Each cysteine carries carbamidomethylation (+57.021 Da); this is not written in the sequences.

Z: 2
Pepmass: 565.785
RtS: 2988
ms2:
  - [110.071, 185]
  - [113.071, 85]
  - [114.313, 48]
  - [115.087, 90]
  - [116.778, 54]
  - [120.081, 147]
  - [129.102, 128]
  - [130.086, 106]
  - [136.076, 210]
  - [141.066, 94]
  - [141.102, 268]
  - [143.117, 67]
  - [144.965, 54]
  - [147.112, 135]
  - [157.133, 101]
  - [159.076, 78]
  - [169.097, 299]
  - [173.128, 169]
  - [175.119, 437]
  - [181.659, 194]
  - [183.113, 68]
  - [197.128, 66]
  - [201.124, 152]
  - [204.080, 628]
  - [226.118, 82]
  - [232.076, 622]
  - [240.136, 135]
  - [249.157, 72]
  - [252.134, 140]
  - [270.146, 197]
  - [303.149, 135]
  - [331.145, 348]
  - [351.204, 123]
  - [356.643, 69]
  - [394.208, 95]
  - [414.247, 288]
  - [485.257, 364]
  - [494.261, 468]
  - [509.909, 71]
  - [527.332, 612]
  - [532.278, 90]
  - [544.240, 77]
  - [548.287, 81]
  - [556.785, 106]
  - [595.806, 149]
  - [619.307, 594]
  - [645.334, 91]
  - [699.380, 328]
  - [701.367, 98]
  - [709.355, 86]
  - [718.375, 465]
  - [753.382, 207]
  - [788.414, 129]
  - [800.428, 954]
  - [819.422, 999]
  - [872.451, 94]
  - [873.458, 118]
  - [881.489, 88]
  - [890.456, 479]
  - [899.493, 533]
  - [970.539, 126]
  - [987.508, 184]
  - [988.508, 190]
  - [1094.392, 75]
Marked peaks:
ion	m/z
y1	175.119
y4	414.247
y5	527.332
y7	699.380
y8	800.428
y9	899.493
y10	970.539
b2	232.076
b3	331.145
y9-H2O	881.489
a2	204.080
a3	303.149
parent-H2O²⁺	556.785
Peptide call: CAVTGDLPAAR - very high, 99%
Formula: C46H79N15O16S
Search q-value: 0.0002
Species: Mycobacterium tuberculosis
Looks chimeric with: AAPATVSELDR, 2+, precursor 565.30. Ions: b3 240.136, y5 619.307, y6 718.375, y7 819.422, y8 890.456, y9 987.508

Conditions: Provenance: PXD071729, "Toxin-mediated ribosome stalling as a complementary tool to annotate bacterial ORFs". Source organism: Mycobacterium tuberculosis H37Rv. The proteins had been digested by trypsin. The data come from Orbitrap Eclipse.